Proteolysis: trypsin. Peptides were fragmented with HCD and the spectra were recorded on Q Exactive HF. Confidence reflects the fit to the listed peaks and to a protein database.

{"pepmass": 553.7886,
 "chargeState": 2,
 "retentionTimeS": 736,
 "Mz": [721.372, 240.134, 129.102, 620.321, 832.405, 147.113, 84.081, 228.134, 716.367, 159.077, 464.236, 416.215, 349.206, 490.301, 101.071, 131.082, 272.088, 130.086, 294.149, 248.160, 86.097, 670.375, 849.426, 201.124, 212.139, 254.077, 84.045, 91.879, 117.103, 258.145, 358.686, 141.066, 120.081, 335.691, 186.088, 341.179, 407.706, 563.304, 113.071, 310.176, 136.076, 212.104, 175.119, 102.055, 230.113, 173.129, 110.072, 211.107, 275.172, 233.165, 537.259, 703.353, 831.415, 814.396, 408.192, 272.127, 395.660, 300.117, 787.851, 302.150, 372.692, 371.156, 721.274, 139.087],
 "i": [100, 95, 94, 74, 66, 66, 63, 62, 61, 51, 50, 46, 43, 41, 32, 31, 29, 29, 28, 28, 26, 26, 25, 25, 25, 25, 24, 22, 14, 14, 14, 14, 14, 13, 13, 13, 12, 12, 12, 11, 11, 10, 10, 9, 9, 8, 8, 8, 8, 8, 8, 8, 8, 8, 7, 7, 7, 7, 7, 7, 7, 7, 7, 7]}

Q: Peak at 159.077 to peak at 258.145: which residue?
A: That is a gap of 99.068, so it matches valine (V) (residue mass 99.068).

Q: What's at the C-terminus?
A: Lysine, i.e. K.

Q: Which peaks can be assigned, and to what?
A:
  147.113 y1 +K
  248.160 y2 +T
  349.206 y3 +T
  464.236 y4 +D
  563.304 y5 +V
  620.321 y6 +G
  721.372 y7 +T
  849.426 y8 +Q
  159.077 b2 +GT
  258.145 b3 +V
  129.102 y1-18
  130.086 y1-17
  302.150 y6-17^2
  703.353 y7-18
  831.415 y8-18
  832.405 y8-17
  416.215 y8-18^2
  141.066 b2-18
  240.134 b3-18
  131.082 a2
  173.129 int(TV-28)
  201.124 int(TV)
  212.104 int(QT-18)
  228.134 int(VQ)
  230.113 int(QT)
  84.045 Q-17 immonium
  84.081 K-17 immonium
  101.071 Q immonium

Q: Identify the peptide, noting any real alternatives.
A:
* GTVQTGVDTTK, probability 0.99

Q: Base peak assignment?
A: The m/z 721.372 peak is y7, meaning the last 7 residues (TGVDTTK), charge 1+.

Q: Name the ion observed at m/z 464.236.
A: Ion: y4. m/z: 464.236. Corresponds to the last 4 residues (DTTK), charge 1+.

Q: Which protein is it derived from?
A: Perilipin-4 (PLIN4, Q96Q06), residues 515 to 525.